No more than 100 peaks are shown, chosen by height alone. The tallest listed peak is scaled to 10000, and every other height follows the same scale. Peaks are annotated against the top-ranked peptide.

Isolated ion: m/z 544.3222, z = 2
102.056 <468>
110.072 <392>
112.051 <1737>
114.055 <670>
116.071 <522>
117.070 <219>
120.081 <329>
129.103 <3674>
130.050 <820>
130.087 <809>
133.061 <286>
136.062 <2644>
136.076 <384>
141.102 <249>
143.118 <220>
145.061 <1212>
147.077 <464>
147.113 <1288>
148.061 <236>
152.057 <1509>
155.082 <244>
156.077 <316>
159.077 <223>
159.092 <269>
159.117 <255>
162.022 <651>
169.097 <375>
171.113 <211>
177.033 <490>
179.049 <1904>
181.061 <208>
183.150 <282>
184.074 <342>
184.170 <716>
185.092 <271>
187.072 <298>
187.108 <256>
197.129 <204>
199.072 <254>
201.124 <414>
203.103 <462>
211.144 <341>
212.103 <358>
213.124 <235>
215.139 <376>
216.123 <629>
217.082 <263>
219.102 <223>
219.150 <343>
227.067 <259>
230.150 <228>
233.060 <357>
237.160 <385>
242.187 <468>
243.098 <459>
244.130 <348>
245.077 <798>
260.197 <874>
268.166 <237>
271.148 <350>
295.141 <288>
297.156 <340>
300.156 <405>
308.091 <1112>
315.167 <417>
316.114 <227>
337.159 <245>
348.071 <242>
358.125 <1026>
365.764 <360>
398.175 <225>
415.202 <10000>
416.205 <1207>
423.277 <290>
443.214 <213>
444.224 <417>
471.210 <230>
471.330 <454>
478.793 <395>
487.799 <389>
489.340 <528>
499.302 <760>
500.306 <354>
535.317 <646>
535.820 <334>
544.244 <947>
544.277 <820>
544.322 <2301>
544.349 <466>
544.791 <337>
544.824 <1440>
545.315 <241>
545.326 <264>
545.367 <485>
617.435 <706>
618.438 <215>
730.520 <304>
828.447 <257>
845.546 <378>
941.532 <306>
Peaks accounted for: imm. E (102.056), b1 (114.055), y1-18 (129.103), y1-17 (130.087), y1 (147.113), y2-18 (242.187), b2 (243.098), y2 (260.197), b5^2+ (300.156), b3 (358.125), y6^2+ (365.764), y7^2+ (423.277), a4 (443.214), b4 (471.210), y4-18 (471.330), y8-18^2+ (478.793), y8^2+ (487.799), y4 (489.340), precursor-18^2+ (535.317), precursor-18^2+ iso1 (535.820), precursor^2+ (544.322), precursor^2+ iso1 (544.824), precursor^2+ iso2 (545.326), y5 (617.435), y5 iso1 (618.438), y6 (730.520), b7 (828.447), y7 (845.546), b8 (941.532)
Top hit: [Acetyl]-AEDIKTKIK
Assignment confidence: 99%
Other candidates: -
Molecular formula: C48H86N12O16
Precursor mass error: +1.3 ppm
Bond coverage: 7 of 8
Protein: Cytochrome c oxidase subunit 6B1 (Cox6b1, P56391)
Protein positions: 2-10
Species: Mus musculus
Neutral mass: 1086.630 Da

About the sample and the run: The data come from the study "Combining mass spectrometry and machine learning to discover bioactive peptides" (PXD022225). Sample species: Mus musculus. The samples were not digested with a protease. Fragmentation was carried out by HCD.